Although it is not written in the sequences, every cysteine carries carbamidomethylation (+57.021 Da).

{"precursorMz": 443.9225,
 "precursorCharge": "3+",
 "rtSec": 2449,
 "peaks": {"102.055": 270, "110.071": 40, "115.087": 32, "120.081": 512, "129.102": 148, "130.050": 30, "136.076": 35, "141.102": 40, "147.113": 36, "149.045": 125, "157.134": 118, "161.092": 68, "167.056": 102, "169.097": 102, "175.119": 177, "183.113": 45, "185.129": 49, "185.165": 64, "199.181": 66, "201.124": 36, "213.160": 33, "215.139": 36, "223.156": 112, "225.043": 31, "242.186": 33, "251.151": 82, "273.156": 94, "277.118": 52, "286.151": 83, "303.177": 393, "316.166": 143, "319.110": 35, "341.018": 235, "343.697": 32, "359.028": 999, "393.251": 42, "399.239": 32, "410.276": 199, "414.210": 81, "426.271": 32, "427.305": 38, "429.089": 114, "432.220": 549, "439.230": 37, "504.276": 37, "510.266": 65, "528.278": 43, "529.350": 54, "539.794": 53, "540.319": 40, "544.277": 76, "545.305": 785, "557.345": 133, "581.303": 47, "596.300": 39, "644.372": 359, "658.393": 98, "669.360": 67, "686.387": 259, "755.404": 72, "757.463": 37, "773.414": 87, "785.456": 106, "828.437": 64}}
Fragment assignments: 102.055 is Imm-E | 120.081 is Imm-F | 141.102 is internal PA-CO | 169.097 is internal PA | 175.119 is y1 | 185.165 is internal VL-CO | 213.160 is internal VL | 242.186 is b2 | 273.156 is y4^2+ | 277.118 is internal FE | 286.151 is y2-NH3 | 303.177 is y2 | 316.166 is internal PAF | 343.697 is b6^2+ | 393.251 is b4-NH3 | 410.276 is b4 | 414.210 is y3-H2O | 432.220 is y3 | 528.278 is y4-NH3 | 529.350 is a5 | 540.319 is b5-NH3 | 544.277 is internal PAFEV | 545.305 is y4 | 557.345 is b5 | 644.372 is y5 | 658.393 is a6 | 669.360 is b6-NH3 | 686.387 is b6 | 755.404 is y6-H2O | 757.463 is a7 | 773.414 is y6 | 785.456 is b7
Suggested sequence: KLPAFEVLEQR (confidence 99%)
Mods: none | Elemental formula: C61H100N16O17 | Calculated monoisotopic mass: 1328.7452 Da | Explained intensity: 63% | Bond coverage: 8 of 10 | Order not fixed by the main ion series: K1-L2, P3-A4

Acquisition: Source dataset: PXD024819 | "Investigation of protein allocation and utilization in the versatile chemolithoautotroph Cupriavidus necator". Organism of origin: Cupriavidus necator H16. Sample conditions: strain: H16 (DSM 428); genome: GCA_000009285.2; material: whole cells; setting: chemostat steady state; medium: minimal medium, ammonium limitation (fructose carbon source); dilution rate: 0.25 per hour. Enzyme used for proteolysis: trypsin. Peptides were fragmented with HCD and the spectra were recorded on Q Exactive HF.